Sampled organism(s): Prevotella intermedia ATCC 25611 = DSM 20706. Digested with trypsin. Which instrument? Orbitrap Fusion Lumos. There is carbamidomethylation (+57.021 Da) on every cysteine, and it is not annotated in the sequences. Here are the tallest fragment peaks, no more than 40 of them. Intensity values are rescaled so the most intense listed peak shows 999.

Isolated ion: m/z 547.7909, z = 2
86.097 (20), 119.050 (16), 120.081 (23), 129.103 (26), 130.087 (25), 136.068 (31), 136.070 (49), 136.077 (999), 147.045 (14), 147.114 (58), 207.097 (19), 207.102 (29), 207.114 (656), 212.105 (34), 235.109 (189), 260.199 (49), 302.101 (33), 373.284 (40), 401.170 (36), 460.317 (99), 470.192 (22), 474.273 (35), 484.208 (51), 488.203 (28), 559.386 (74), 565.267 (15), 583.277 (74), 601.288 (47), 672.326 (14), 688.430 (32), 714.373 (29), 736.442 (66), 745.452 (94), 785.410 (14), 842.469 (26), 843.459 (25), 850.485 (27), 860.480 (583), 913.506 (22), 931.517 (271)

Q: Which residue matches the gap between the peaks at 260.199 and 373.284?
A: The distance between the peaks is 113.085, which fits the residue mass of leucine or isoleucine (L/I), 113.084.

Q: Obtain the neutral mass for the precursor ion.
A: Neutral mass = 2 × (m/z − 1.00728) = 1093.567 Da.

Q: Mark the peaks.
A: immonium L/I = 86.097, y1-18 = 129.103, y1-17 = 130.087, immonium Y = 136.077, y1 = 147.114, a2 = 207.114, b2 = 235.109, y2 = 260.199, int(DGE) = 302.101, y3 = 373.284, int(DGEV) = 401.170, y4 = 460.317, y5 = 559.386, y6 = 688.430, y7 = 745.452, y8-18 = 842.469, y8-17 = 843.459, y8 = 860.480, y9-18 = 913.506, y9 = 931.517

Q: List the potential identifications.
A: YADGEVSLIK
Chance of being right: 99%
Also possible: nothing close

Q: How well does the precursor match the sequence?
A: Referenced to the computed m/z of 547.7900, the error is +1.6 ppm.